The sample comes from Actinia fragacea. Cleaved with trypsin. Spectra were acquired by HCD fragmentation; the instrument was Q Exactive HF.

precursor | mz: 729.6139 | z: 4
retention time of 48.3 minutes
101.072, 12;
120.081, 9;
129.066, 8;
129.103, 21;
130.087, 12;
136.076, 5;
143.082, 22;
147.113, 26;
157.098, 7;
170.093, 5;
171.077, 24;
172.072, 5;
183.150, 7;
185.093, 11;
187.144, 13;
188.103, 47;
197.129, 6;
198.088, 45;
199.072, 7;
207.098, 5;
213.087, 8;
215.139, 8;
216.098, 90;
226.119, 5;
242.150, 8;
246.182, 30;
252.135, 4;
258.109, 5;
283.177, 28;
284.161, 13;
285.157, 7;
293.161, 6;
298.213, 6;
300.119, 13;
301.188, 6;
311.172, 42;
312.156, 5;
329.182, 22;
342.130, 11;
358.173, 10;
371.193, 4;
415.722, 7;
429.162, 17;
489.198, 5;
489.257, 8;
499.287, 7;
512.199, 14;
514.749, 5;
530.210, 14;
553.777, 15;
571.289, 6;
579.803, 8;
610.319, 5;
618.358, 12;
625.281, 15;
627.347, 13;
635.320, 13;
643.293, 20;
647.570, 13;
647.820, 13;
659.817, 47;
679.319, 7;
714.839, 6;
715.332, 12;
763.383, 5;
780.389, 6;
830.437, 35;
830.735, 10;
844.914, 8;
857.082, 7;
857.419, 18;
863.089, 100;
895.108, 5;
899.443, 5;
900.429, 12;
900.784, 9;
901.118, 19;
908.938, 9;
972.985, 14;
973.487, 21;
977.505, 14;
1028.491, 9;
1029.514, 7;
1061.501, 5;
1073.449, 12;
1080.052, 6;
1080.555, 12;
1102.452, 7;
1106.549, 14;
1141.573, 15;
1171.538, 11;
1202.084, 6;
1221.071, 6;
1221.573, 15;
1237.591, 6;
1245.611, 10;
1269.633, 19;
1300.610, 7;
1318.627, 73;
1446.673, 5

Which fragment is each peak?
101.072 -> Q immonium, 120.081 -> F immonium, 129.103 -> y(1)-H2O, 130.087 -> y(1)-NH3, 147.113 -> y(1), 157.098 -> int PS-CO, 185.093 -> int PS, 187.144 -> int TL-CO, 188.103 -> a(2), 197.129 -> int TL-H2O, 198.088 -> b(2)-H2O, 199.072 -> b(2)-NH3, 213.087 -> int PD, 215.139 -> int TL, 216.098 -> b(2), 226.119 -> int QP, 242.150 -> int LQ, 246.182 -> y(2), 258.109 -> int QE, 300.119 -> int PSD, 301.188 -> a(3), 311.172 -> b(3)-H2O, 312.156 -> b(3)-NH3, 329.182 -> b(3), 342.130 -> int PDE, 371.193 -> int QEL, 415.722 -> y(7)^2, 429.162 -> int PSDE, 489.198 -> int PDEF, 489.257 -> y(8)^2, 499.287 -> int IKQE, 530.210 -> int PSDET, 553.777 -> y(9)^2, 618.358 -> y(5), 643.293 -> int PSDETI, 647.570 -> y(22)^4, 647.820 -> y(22)^4 13C, 659.817 -> y(11)^2, 714.839 -> y(12)-H2O^2, 715.332 -> y(12)-NH3^2, 763.383 -> y(19)^3, 780.389 -> y(13)^2, 830.437 -> y(7), 830.735 -> y(21)^3, 844.914 -> y(14)^2, 863.089 -> y(22)^3, 900.429 -> y(15)-NH3^2, 900.784 -> y(23)^3, 901.118 -> y(23)^3 13C, 908.938 -> y(15)^2, 972.985 -> y(16)^2, 973.487 -> y(16)^2 13C, 977.505 -> y(8), 1080.052 -> y(18)^2, 1080.555 -> y(18)^2 13C, 1106.549 -> y(9), 1202.084 -> y(20)^2, 1221.573 -> y(10), 1245.611 -> y(21)^2, 1300.610 -> y(11)-H2O, 1318.627 -> y(11)

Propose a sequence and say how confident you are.
1) NTLPSDETIKQELQPDEFPDRSEVK, 0.99